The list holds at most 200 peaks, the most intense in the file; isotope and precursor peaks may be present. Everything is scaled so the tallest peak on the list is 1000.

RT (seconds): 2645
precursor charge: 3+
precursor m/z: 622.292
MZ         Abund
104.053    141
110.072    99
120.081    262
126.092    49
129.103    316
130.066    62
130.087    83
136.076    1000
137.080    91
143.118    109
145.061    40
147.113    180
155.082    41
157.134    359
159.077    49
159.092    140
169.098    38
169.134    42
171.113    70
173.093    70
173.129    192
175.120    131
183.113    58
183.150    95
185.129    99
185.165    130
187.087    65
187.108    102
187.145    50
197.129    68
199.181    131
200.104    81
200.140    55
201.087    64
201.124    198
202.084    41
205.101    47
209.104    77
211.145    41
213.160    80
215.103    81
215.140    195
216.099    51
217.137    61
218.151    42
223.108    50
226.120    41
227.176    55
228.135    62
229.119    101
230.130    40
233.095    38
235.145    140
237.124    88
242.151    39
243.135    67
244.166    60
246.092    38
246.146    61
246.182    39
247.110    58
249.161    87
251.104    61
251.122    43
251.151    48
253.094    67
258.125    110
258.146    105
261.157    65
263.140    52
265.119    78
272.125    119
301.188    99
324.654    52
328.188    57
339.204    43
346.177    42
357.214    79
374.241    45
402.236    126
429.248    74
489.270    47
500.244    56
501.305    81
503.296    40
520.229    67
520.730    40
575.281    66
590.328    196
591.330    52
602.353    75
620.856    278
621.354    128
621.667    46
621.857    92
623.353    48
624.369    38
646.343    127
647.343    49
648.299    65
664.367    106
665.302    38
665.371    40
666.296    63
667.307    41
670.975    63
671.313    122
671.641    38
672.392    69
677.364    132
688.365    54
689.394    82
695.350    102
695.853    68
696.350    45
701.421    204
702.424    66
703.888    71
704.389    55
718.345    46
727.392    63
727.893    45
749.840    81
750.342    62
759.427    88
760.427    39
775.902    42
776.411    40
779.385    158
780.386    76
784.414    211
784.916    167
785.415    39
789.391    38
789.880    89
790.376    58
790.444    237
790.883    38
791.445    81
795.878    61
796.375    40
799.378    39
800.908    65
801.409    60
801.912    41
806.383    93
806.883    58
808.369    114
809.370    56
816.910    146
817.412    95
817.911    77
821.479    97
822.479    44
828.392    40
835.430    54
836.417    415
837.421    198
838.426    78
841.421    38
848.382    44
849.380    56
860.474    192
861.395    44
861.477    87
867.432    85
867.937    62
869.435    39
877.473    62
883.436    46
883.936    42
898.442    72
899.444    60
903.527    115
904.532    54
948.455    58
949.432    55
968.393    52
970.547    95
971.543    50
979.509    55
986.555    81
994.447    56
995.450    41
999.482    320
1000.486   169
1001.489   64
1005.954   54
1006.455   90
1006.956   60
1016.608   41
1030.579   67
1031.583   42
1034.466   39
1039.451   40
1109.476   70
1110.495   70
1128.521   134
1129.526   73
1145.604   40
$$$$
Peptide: YSISNTAEYGDYVTGPK
Posterior probability: 0.99
Formula: C83H121N19O30; Intensity explained: 24%; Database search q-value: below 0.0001
Fragment annotation:
m/z 147.113: y1+
m/z 244.166: y2+
m/z 301.188: y3+
m/z 402.236: y4+
m/z 501.305: y5+
m/z 664.367: y6+
m/z 836.417: y8+
m/z 999.482: y9+
m/z 500.244: y9++
m/z 1128.521: y10+
m/z 251.104: b2+
m/z 129.103: y1-H2O+
m/z 130.087: y1-NH3+
m/z 242.151: y5-H2O++
m/z 799.378: y15-NH3++
m/z 233.095: b2-H2O+
m/z 346.177: b3-H2O+
m/z 648.299: b6-H2O+
m/z 848.382: b8-H2O+
m/z 223.108: a2+
m/z 258.146: internal VTG
m/z 136.076: immonium Y
m/z 137.080: immonium Y iso1
m/z 665.371: y6+ iso1
m/z 837.421: y8+ iso1
m/z 838.426: y8+ iso2
m/z 1000.486: y9+ iso1
m/z 1001.489: y9+ iso2
m/z 1129.526: y10+ iso1
Apparently also in the isolation window: VDGLTLGEAIEK [z=2] - b2+ 215.103, b3+ 272.125, y6+ 646.343, y7+ 759.427, y8+ 860.474, y10+ 1030.579, y11+ 1145.604

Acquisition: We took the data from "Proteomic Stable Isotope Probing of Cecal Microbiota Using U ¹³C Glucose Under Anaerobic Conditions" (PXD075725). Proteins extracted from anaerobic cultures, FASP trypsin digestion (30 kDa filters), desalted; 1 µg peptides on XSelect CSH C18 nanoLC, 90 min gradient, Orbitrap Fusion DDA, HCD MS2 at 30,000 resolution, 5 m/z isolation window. Recorded for this sample: organism: mouse cecal microbiota; treatment: 100% U-13C glucose labelling; medium: deoxygenated M9 medium with 0.3 g/L sodium thioglycolate; setting: anaerobic incubation. Proteolysis was carried out with trypsin. Mass spectrometer: Orbitrap Fusion Lumos. Fragmentation method: HCD.